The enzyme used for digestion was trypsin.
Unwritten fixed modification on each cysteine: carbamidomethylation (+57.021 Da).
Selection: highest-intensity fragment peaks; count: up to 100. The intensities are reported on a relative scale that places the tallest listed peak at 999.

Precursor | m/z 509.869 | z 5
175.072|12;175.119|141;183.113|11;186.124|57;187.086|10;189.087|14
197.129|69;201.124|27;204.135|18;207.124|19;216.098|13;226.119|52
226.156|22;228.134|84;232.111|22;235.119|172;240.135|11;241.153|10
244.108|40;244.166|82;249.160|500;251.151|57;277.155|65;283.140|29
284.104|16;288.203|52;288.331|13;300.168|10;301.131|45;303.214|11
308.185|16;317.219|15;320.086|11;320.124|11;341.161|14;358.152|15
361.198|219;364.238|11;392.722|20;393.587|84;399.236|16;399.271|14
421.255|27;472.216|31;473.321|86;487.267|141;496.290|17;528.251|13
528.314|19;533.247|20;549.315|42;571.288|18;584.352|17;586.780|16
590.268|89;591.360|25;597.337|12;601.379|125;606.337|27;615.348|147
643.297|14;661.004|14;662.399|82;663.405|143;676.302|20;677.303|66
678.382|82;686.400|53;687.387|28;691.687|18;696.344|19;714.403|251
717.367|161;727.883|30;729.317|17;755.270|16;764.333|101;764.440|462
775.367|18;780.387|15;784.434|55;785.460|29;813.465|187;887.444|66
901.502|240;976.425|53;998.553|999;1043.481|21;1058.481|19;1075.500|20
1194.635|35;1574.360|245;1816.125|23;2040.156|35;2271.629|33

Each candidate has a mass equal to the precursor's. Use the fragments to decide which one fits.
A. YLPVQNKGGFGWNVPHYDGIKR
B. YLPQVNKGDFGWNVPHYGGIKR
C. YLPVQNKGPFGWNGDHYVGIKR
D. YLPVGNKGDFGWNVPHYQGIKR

Answer: D

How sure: 0.99
Assignments: 175.119 y1, 186.124 int KG, 197.129 int PV, 207.124 int PH-CO, 235.119 int PH, 244.108 int GW, 249.160 a2, 277.155 b2, 300.168 int GNK, 301.131 int WN, 303.214 y2, 320.124 int GDF, 358.152 int GWN, 399.236 int VGNK, 399.271 y3-NH3, 473.321 y4, 496.290 int PVGNK, 549.315 y9++, 584.352 y5-NH3, 601.379 y5, 606.337 y10++, 691.687 y18+++, 696.344 int PHYQGI, 727.883 y12++, 764.440 y6, 887.444 y15++, 901.502 y7, 998.553 y8, 1194.635 y10-NH3
Further peaks fit a co-eluting peptide: LHIGIGAVSSGGDWR, 3+, precursor 508.94. Ions: 251.151 b2, 361.198 y2, 364.238 b3, 421.255 b4, 533.247 y4, 590.268 y5, 591.360 b6, 662.399 b7, 677.303 y6, 764.333 y7